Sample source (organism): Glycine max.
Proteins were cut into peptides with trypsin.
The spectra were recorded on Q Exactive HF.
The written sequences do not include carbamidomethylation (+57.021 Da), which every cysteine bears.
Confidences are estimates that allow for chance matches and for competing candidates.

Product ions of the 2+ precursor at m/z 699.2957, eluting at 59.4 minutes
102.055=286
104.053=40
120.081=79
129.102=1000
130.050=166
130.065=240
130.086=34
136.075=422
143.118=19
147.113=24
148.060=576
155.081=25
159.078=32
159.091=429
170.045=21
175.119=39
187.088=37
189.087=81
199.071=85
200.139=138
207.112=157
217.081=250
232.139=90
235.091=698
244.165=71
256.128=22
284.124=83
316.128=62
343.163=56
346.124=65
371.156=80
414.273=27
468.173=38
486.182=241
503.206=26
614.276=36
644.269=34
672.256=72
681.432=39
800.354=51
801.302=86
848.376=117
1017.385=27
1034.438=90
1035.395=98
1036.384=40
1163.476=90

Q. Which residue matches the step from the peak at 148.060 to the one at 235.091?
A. That is a gap of 87.031, so it matches serine (S) (residue mass 87.032).

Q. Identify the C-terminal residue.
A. It is glutamate (E).

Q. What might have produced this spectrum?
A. YAKPGESDWESE (near certain, 99%)

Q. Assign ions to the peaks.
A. y2 (235.091) | y1 (148.060) | imm(W) (159.091) | imm(Y) (136.075) | imm(E) (102.055) | y2-H2O (217.081) | int(PGESD) (486.182) | y1-H2O (130.050) | a2 (207.112) | int(AK) (200.139) | b8 (848.376) | y9 (1035.395) | b9 (1034.438) | y10 (1163.476) | int(PGE) (284.124) | int(PGES) (371.156) | int(PGESDW) (672.256) | y3-H2O (346.124) | int(WE) (316.128) | y9-H2O (1017.385) | int(PG) (155.081)

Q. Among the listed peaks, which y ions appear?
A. y1, y2, y9 and y10.

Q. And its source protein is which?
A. 2Fe-2S ferredoxin-type domain-containing protein (LOC100500287, C6T195), residues 183 to 194.